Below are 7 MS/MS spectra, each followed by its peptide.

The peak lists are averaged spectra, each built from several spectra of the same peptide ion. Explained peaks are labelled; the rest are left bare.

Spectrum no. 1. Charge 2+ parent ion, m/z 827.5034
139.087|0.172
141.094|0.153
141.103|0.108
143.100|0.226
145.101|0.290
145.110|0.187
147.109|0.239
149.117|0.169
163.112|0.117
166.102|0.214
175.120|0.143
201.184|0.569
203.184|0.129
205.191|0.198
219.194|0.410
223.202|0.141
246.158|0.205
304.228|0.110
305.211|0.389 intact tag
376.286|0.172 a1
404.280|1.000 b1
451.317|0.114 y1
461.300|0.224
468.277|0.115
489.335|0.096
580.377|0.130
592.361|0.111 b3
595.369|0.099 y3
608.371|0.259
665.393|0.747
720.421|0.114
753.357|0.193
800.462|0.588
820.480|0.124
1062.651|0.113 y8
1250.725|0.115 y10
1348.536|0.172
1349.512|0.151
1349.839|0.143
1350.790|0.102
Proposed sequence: (+304.21)-VTSPITGVSGK(+304.21)
Estimated confidence: probable, 90%
Modifications: an iTRAQ 8-plex tag on the N-terminus and an iTRAQ 8-plex tag on K11 | Intensity explained: 23% | Bond coverage: 4 of 10

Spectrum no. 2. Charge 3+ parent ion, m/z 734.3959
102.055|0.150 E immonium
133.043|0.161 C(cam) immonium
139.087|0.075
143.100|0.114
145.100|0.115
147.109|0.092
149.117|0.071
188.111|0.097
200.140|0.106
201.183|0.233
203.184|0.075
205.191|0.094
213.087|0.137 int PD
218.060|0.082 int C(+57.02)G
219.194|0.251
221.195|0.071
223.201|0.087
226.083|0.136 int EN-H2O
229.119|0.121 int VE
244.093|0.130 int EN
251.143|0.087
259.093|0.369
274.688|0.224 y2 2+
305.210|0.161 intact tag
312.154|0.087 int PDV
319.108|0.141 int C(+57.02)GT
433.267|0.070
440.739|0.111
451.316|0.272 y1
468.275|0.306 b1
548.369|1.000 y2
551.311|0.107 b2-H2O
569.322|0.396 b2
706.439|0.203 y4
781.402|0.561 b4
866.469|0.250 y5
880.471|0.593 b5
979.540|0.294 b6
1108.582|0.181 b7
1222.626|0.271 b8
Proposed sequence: (+304.21)-YTPDVVENIC(+57.02)GTPK(+304.21)
Estimated confidence: secure, 99%
Modifications: an iTRAQ 8-plex tag on the N-terminus, carbamidomethylation on C10 and an iTRAQ 8-plex tag on K14 | Intensity explained: 74% | Bond coverage: 11 of 13

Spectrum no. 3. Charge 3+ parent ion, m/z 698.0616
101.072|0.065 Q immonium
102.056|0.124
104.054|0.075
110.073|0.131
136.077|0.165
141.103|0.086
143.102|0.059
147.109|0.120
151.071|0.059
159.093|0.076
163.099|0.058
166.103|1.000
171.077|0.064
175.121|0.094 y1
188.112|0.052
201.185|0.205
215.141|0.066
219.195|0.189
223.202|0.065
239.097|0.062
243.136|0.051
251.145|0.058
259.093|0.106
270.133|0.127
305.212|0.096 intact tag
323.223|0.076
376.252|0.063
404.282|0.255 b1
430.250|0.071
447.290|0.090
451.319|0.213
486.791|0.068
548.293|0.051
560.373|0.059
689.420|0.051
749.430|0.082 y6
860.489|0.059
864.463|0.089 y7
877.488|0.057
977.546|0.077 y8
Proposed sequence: (+304.21)-VPNGVSGTVIDVQVFTR
Estimated confidence: probable, 90%
Modifications: an iTRAQ 8-plex tag on the N-terminus | Intensity explained: 16% | Bond coverage: 5 of 16

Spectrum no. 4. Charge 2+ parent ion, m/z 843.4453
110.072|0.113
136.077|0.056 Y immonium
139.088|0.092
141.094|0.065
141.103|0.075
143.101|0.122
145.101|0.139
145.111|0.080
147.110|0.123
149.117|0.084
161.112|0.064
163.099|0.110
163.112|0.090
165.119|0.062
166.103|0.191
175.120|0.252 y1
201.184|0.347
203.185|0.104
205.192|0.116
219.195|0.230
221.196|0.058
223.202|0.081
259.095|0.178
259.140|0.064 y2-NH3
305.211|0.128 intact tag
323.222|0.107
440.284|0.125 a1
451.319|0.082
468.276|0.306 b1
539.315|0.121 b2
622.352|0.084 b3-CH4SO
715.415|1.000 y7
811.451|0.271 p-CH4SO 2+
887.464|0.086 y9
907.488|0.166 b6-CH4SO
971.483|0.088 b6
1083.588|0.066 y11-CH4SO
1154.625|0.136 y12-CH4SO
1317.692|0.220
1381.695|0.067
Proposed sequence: (+304.21)-YAM(+15.99)IGDPTGALTR
Estimated confidence: probable, 90%
Modifications: an iTRAQ 8-plex tag on the N-terminus and oxidation on M3 | Intensity explained: 50% | Bond coverage: 5 of 12

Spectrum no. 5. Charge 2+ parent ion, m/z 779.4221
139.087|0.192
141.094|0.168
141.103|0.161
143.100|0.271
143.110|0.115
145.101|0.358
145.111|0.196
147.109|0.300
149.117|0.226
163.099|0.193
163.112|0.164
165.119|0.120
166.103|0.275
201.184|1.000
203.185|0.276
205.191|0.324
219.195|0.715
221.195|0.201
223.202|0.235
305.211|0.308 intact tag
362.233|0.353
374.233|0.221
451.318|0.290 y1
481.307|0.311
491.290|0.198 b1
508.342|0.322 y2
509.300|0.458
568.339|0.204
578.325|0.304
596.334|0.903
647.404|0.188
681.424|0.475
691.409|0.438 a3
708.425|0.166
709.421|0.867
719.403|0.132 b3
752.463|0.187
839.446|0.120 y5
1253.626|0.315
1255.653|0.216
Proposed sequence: (+304.21)-WEVSEDGK(+304.21)
Estimated confidence: probable, 90%
Modifications: an iTRAQ 8-plex tag on the N-terminus and an iTRAQ 8-plex tag on K8 | Intensity explained: 15% | Bond coverage: 4 of 7

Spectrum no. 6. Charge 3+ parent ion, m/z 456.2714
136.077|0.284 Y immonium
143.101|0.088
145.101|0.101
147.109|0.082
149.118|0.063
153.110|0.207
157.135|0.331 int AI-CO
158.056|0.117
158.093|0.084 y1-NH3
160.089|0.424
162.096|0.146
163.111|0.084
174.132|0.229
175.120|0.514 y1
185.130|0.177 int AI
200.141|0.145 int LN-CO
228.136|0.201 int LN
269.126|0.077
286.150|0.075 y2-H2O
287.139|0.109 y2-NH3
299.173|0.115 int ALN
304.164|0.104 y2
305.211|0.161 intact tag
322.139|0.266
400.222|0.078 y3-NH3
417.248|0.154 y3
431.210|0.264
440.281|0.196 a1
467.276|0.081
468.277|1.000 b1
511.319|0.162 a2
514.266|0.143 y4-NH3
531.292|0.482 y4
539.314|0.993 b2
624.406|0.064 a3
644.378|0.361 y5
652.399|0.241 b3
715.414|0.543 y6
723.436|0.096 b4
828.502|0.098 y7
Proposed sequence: (+304.21)-YAIALNLER
Estimated confidence: secure, 99%
Modifications: an iTRAQ 8-plex tag on the N-terminus | Intensity explained: 76% | Bond coverage: 8 of 8

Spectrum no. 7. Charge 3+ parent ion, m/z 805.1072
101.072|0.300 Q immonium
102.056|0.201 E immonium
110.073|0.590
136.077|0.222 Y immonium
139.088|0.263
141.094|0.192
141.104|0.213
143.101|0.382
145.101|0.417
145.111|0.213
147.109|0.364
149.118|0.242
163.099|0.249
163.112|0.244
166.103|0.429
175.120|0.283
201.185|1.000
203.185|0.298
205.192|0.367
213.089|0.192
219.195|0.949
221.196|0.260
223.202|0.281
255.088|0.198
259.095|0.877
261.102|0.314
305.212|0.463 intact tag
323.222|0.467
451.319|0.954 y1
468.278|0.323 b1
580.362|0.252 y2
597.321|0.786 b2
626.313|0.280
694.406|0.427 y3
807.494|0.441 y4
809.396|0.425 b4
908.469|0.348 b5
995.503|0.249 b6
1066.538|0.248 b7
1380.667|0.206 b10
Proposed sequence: (+304.21)-YEPDVSAQGELILNEK(+304.21)
Estimated confidence: secure, 99%
Modifications: an iTRAQ 8-plex tag on the N-terminus and an iTRAQ 8-plex tag on K16 | Intensity explained: 38% | Bond coverage: 11 of 15

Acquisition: The sample analysed here came from Escherichia coli. Fragmentation mode: HCD.